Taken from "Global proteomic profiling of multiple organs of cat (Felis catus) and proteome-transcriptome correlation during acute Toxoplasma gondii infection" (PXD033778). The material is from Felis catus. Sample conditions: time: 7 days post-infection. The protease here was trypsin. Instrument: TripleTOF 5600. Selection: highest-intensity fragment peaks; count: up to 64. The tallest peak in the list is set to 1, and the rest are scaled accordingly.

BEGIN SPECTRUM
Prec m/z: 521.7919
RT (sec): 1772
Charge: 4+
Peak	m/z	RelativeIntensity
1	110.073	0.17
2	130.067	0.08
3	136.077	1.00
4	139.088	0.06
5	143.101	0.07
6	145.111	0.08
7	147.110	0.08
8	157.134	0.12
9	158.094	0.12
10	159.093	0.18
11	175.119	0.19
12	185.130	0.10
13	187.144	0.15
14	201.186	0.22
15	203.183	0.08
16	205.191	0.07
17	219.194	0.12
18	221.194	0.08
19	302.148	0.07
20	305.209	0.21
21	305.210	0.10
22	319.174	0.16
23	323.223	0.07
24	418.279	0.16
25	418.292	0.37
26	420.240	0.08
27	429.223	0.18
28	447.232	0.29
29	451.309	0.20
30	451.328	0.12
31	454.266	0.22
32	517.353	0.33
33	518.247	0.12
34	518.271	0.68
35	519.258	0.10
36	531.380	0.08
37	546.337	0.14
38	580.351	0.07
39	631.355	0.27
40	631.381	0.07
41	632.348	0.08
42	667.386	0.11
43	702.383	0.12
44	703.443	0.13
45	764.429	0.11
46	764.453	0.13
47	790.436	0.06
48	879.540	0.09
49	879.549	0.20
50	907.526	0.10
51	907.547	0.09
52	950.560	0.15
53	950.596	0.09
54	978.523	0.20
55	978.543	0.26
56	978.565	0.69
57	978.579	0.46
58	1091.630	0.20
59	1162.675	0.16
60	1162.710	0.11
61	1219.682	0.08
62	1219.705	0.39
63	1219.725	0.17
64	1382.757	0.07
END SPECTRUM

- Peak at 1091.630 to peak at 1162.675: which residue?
  Gap 71.045: alanine (A), residue mass 71.037.

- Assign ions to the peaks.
  175.119 y1 +R
319.174 y3 +SG
447.232 y4 +Q
518.271 y5 +A
631.355 y6 +L
702.383 y7 +A
907.526 b5
454.266 b5^2
978.565 b6 +A
1091.630 b7 +I
546.337 b7^2
1162.675 b8 +A
1219.705 b9 +G
1382.757 b10 +Y
158.094 y1-17
302.148 y3-17
429.223 y4-18
790.436 b4-18
136.077 imm Y
305.210 tag ion

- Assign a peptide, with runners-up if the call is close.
  [iTRAQ8plex]-RPYSVAIAGYALAQSGR [99%]

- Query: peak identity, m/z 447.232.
  The ion observed at m/z 447.232 is y4. It represents the last 4 residues (QSGR), charge 1+.

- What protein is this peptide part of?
  Complement C3 (C3, A0ABI8ASK7), residues 1186 to 1202.